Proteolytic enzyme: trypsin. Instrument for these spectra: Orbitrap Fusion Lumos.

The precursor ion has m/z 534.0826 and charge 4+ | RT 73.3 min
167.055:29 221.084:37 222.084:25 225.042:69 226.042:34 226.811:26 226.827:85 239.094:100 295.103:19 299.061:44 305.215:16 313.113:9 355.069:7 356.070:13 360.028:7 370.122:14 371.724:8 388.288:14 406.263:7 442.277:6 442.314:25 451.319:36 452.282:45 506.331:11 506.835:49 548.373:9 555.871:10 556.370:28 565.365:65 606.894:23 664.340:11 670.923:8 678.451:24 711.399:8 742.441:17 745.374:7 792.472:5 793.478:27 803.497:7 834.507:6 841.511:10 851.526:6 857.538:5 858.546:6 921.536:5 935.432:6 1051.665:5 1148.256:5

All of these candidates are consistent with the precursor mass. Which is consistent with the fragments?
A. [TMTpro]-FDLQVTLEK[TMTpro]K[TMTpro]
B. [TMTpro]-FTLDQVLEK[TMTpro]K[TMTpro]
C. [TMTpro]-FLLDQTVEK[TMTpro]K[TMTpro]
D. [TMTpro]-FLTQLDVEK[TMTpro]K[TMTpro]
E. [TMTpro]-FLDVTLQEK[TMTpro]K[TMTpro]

Option: C; peptide: [TMTpro]-FLLDQTVEK[TMTpro]K[TMTpro]. How many b and y ions does each candidate match? 5 for A, 5 for B, 11 for C, 7 for D and 6 for E.

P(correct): 99%
Explained peaks: 305.215 whole tag, 442.314 y2++, 451.319 y1+, 452.282 b1+, 506.835 y3++, 556.370 y4++, 565.365 b2+, 606.894 y5++, 670.923 y6++, 678.451 b3+, 793.478 b4+, 921.536 b5+